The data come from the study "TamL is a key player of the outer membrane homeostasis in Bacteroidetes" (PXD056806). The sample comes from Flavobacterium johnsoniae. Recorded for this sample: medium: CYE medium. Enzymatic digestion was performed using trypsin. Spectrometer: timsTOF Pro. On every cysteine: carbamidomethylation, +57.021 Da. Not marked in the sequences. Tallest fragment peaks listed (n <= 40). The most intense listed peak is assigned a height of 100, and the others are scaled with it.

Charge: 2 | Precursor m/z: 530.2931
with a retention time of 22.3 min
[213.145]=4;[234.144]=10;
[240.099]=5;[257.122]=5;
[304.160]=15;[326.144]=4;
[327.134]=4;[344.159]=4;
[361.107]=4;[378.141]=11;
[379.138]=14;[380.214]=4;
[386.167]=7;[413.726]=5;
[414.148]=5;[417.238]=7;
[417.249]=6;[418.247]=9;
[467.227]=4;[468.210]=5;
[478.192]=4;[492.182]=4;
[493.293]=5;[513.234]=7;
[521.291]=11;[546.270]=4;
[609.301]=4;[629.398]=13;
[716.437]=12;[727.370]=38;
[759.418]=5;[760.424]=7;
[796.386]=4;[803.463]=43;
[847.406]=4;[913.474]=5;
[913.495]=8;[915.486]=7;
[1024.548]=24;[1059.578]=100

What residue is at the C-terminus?
The residue is arginine (R).

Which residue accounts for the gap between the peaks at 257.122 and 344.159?
Gap 87.037: serine (S), residue mass 87.032.

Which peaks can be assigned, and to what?
304.160 y2 +ER | 417.249 y3 +I | 629.398 y5 +VI | 716.437 y6 +S | 803.463 y7 +S | 257.122 b2 +QQ | 344.159 b3 +S | 913.495 y8-H2O | 240.099 b2-NH3 | 326.144 b3-H2O | 327.134 b3-NH3 | 513.234 b5-NH3 | 521.291 p-H2O 2+ | 1059.578 p

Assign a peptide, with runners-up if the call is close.
QQSSVIIER
Chance of being right: 0.99
Also possible: none

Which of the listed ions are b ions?
b2 and b3.

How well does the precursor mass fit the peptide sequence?
-0.4 ppm, based on a calculated m/z of 530.2933.

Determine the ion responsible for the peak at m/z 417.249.
Assignment for m/z 417.249: y3, i.e. the last 3 residues (IER), charge 1+.

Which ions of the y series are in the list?
y2, y3, y5, y6 and y7.